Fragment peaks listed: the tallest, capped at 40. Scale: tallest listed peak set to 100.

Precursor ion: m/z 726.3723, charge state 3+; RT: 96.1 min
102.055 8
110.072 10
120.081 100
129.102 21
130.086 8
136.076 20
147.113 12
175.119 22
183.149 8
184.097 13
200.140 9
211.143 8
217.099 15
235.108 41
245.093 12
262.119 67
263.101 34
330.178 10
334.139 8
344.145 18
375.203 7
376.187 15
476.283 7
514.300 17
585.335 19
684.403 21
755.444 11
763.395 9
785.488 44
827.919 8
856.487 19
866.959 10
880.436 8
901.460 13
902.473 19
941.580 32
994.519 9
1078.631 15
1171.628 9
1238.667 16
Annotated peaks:
E immonium: 102.055
H immonium: 110.072
F immonium: 120.081
y_1: 175.119
int PL-CO: 183.149
int PL: 211.143
b_2-NH3: 245.093
b_2: 262.119
int FEG: 334.139
b_3: 375.203
y_4: 476.283
y_14++: 763.395
y_7: 785.488
y_15++: 827.919
y_9: 941.580
y_10: 1078.631
y_11: 1238.667
Likeliest peptide: FNIFEGMVC[Carbamidomethyl]HGVPLVTISR with an M+1 precursor
Match confidence: strong, 90%
Not ruled out: n/a
Monoisotopic mass: 2175.0969 Da
Share of listed intensity explained: 51%
From protein: Dihydropyrimidinase (DPYS, Q14117)
Neutral mass: 2176.095 Da (M+1 peak)
Residues the ladder does not order: F1-N2, G6-V8, G11-V12, P13-V15, T16-S18

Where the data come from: The sample derives from Homo sapiens. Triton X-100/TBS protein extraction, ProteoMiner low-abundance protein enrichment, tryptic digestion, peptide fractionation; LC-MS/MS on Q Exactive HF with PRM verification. Conditions of this sample: material: liver tissue; method: LC-MS/MS, Q Exactive HF. Fragment ions were generated by HCD.